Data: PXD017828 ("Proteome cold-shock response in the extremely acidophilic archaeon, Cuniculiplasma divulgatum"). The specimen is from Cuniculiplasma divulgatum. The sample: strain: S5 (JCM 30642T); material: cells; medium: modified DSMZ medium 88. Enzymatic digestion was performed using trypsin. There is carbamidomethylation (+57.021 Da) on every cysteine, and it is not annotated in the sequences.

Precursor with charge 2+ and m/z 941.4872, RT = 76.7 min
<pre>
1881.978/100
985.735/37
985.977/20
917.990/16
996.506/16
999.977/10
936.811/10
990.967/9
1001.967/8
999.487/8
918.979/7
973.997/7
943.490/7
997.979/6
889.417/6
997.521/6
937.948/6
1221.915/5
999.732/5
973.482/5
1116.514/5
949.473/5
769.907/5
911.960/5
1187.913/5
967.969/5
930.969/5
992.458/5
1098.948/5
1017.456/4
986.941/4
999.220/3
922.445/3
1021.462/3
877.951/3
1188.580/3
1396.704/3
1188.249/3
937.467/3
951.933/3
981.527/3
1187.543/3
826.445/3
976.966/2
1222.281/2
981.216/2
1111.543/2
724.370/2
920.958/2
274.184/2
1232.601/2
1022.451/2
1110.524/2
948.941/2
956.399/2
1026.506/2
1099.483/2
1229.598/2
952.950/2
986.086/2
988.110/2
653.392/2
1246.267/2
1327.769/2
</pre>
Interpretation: TELPVIIFPGSSDMFTK - probable, 90%
Mods: none | Chemical formula: C87H136N18O26S | Calculated mass: 1880.9594 Da | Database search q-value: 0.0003 | Neutral mass: 1880.960 Da | Order taken from the database: T1-E2, P4-I6, F8-K17
Fragment matches:
1881.978	prec
1116.514	y10
769.907	y14^2+
826.445	y15^2+
1099.483	y10-NH3
1229.598	y11
653.392	b6